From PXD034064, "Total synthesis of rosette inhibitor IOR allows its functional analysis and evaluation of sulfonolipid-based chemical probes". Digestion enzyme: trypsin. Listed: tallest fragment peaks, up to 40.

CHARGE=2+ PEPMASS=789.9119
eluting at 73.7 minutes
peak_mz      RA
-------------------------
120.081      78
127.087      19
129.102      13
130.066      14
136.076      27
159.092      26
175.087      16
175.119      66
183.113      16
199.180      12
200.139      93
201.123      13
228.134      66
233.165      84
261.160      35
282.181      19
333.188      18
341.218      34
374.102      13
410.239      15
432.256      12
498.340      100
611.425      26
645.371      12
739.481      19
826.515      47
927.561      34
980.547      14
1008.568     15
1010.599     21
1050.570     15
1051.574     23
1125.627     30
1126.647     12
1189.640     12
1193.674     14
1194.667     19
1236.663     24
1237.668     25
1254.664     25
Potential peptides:
1. LFEDM[+15.9949]TSQLPILR (99%)
Modified residues: oxidation on M5
Elemental formula: C70H115N17O22S
Theoretical neutral mass: 1577.8123 Da
Error: -2.0 ppm
Protein: Uncharacterized protein (PTSG_09777, F2UP12)
Position in protein: 1847-1859
Species: Salpingoeca rosetta
Precursor neutral mass: 1577.809 Da
Ion assignments:
498.340 y_4
233.165 a_2
120.081 imm F
175.119 y_1
826.515 y_7
261.160 b_2
927.561 y_8
1125.627 y_10-CH4SO
611.425 y_5
1254.664 y_11-CH4SO
1010.599 y_9-CH4SO
739.481 y_6